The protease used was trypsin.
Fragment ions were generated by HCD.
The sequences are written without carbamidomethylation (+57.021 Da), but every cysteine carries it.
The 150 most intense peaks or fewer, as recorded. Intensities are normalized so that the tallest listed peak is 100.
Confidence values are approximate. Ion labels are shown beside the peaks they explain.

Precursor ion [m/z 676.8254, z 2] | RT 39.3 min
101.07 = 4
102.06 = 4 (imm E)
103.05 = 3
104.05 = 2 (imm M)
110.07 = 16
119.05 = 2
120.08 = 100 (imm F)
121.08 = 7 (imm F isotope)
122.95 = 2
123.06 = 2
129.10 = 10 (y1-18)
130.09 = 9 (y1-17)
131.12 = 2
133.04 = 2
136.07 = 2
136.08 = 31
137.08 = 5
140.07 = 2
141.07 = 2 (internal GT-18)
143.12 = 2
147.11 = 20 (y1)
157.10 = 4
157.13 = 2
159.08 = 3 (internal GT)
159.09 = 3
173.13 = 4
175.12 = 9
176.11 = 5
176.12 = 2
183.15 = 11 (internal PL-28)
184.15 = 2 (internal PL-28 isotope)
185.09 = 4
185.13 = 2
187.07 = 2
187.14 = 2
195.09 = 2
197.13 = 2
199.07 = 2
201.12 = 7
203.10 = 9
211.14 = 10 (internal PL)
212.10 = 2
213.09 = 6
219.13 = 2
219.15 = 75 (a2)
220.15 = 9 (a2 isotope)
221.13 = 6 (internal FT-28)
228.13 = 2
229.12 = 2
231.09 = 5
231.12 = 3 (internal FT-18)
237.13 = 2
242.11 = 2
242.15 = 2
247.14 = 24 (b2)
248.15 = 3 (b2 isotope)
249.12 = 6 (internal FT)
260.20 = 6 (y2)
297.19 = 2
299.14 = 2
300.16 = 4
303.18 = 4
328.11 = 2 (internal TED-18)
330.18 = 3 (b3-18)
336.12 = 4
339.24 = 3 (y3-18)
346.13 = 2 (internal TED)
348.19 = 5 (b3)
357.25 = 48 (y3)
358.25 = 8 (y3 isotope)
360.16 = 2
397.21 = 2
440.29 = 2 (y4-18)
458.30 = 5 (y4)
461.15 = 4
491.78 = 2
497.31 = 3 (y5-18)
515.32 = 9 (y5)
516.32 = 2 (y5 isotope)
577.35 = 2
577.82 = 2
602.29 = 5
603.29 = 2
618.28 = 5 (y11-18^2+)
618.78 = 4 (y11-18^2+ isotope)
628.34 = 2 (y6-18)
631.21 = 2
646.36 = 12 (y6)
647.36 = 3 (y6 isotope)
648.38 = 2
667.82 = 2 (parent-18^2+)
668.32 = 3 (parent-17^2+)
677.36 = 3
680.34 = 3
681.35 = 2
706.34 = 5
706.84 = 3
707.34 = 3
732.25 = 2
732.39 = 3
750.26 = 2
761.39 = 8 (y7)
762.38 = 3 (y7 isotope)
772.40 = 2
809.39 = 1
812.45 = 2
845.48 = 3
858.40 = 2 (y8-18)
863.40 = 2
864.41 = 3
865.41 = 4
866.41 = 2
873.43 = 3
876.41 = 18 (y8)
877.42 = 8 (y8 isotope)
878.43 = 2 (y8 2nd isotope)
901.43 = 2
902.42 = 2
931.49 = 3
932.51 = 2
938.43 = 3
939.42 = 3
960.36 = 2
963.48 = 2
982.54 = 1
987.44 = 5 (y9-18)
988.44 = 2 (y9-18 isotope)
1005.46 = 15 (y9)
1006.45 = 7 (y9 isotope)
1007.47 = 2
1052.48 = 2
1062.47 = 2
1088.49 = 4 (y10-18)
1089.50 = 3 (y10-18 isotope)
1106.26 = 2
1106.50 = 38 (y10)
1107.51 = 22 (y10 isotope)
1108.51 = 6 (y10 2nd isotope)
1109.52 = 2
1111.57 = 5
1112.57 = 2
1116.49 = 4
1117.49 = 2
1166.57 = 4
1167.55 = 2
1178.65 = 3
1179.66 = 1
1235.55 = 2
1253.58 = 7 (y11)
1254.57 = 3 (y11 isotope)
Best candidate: VFTEDDMGTPLK (99%)
Modified residues: none
Calculated monoisotopic mass: 1351.6330 Da
Mass error: +2.4 ppm
Share of listed intensity explained: 66%
Cleavages seen: 11 of 11
Neutral mass: 1351.636 Da